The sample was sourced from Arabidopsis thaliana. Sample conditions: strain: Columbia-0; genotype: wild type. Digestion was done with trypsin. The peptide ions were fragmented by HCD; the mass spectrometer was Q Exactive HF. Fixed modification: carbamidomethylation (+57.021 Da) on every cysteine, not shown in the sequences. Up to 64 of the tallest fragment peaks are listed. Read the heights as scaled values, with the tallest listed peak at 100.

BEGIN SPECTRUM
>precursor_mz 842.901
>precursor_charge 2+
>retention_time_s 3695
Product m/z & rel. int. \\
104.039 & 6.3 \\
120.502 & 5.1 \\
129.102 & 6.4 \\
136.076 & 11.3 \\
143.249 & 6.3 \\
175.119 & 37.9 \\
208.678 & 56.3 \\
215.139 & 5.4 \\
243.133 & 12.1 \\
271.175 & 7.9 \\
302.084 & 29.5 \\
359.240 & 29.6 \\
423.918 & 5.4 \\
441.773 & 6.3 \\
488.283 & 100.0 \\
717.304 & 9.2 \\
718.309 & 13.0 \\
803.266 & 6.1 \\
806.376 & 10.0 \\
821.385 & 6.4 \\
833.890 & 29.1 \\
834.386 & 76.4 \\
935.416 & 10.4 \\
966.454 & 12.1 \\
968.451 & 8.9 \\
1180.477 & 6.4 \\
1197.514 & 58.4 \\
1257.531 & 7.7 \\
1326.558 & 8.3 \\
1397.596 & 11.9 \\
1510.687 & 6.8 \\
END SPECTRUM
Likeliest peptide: RFSGTQEEFDEALR
Certainty: high
Runners-up: none in contention
Explained intensity: 64%
Bond coverage: 6 of 13
Residues the ladder does not order: R1-E7, F9-D10
Assigned peaks: y1 +R = 175.12, y3 +AL = 359.24, y4 +E = 488.28, b7 = 806.38, b8 +E = 935.42, b10 +FD = 1197.51, b11 +E = 1326.56, b12 +A = 1397.60, b13 +L = 1510.69, y2-NH3 = 271.18, precursor-H2O^2+ = 833.89, precursor-NH3^2+ = 834.39